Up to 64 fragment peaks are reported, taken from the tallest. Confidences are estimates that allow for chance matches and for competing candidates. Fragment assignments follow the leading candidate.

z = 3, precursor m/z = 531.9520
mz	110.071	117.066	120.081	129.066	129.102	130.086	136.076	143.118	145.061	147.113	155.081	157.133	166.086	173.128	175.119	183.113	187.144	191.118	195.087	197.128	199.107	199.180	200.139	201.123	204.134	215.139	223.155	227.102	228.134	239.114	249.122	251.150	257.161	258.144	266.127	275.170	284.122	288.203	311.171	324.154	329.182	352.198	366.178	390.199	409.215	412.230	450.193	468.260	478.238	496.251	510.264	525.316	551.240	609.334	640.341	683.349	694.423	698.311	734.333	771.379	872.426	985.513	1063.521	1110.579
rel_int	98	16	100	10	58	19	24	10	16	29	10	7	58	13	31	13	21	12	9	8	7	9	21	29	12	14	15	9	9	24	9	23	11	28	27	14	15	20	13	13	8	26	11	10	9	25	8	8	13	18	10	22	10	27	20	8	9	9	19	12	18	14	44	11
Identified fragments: imm. H (110.071) | y1-H2O (129.102) | y1 (147.113) | b3 (258.144) | b6 (609.334) | int(LTH) (352.198) | y3 (412.230) | y4 (525.316) | y5 (640.341) | y1-NH3 (130.086) | b5 (496.251) | y7 (872.426) | a2 (117.066) | b2 (145.061) | y2 (275.170) | y8 (985.513) | b5-H2O (478.238) | y6 (771.379) | int(DLH) (366.178) | y2-H2O (257.161) | a5 (468.260)
Best hit: SGLTHIITMDLHQK
Match probability: 99%
Modified residues: none
Calculated mass: 1592.8345 Da
Bonds covered: 11 of 13
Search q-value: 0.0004
Residues whose order the peaks leave open: S1-G2, T4-H5

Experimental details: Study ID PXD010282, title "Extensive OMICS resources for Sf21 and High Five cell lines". The study's record names Spodoptera frugiperda and Trichoplusia ni. Experimental condition: strain: Sf21; material: cells; extract: tryptic peptides, high pH reversed-phase prefractionated; method: MaxQuant Andromeda peak list, HCD FTMS. The digesting enzyme was trypsin. The software merged each recognised isotope cluster into one peak at charge 1.